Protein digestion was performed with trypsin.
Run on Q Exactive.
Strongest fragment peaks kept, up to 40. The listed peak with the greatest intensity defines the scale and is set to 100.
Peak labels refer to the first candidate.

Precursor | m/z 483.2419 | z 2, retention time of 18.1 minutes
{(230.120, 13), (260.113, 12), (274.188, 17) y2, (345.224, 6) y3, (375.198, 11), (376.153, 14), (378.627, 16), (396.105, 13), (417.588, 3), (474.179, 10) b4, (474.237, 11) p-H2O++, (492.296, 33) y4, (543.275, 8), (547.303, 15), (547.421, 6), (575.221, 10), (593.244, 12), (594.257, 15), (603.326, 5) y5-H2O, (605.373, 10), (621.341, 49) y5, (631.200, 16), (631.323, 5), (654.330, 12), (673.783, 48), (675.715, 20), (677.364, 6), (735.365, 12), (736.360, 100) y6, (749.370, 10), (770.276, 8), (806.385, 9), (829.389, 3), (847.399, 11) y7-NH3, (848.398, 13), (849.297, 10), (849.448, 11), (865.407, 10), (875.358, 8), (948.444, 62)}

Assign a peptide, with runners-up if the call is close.
TQDEFAVR
Confidence: near certain, 99%
Runners-up: nothing close

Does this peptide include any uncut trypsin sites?
No missed sites.

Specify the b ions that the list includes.
b4.